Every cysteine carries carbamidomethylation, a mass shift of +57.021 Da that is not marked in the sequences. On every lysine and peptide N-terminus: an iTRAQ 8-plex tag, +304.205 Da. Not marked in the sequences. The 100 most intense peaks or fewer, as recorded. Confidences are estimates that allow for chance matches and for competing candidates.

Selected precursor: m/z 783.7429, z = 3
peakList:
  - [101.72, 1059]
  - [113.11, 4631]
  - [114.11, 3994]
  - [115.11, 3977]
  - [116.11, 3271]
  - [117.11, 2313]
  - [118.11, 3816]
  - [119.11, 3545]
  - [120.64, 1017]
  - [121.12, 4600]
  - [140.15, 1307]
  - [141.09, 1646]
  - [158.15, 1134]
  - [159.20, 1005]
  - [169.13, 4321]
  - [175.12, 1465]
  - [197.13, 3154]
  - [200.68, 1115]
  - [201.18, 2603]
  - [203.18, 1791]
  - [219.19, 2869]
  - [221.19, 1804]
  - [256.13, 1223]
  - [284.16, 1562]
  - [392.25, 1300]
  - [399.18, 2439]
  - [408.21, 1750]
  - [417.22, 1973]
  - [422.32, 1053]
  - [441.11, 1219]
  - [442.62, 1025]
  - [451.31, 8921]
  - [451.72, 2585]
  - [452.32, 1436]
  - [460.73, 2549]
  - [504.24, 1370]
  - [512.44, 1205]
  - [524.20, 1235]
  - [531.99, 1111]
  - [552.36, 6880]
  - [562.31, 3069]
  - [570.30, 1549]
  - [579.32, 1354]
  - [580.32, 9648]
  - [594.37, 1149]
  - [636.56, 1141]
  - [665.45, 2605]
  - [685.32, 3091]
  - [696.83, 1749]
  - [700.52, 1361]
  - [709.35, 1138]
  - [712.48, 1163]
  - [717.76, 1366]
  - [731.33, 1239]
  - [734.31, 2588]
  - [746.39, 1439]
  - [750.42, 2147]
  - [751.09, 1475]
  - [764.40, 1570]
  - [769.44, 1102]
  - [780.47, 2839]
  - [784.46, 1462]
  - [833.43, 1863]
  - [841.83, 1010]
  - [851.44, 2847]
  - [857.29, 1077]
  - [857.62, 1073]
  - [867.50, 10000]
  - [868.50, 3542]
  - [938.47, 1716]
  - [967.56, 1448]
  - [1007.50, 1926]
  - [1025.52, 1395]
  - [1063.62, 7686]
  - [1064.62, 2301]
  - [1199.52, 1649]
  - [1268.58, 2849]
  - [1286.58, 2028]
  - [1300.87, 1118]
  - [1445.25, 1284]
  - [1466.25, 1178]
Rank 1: SSTPSSSSSSSPVSDLTK
Confidence in the match: 99%
Other candidates: nothing close
Mods: only the fixed ones
Neutral mass: 2348.207 Da
Order taken from the database: S2-T3, P4-S5, P12-V13
Ion assignments:
  113.11 tag reporter
  114.11 tag reporter
  115.11 tag reporter
  116.11 tag reporter
  117.11 tag reporter
  118.11 tag reporter
  119.11 tag reporter
  121.12 tag reporter
  169.13 PV-CO internal
  197.13 PV internal
  284.16 SPV internal
  392.25 b1
  399.18 PVSD internal
  451.31 y1
  452.32 y1 13C
  552.36 y2
  562.31 b3-H2O
  580.32 b3
  665.45 y3
  746.39 b5-H2O
  764.40 b5
  780.47 y4
  833.43 b6-H2O
  851.44 b6
  867.50 y5
  868.50 y5 13C
  938.47 b7
  1007.50 b8-H2O
  1063.62 y7
  1064.62 y7 13C
  1268.58 b11-H2O
  1286.58 b11

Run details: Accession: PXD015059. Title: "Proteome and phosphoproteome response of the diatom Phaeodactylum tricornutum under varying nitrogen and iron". Origin (species): Phaeodactylum tricornutum. Trypsin digestion, iTRAQ 8-plex labelling, fractionation, IMAC phosphopeptide enrichment for phospho runs, LC-MS/MS on LTQ Orbitrap Velos or Velos Pro. Sample conditions: material: cells; fraction: fraction 2. Acquisition instrument: LTQ Orbitrap Velos.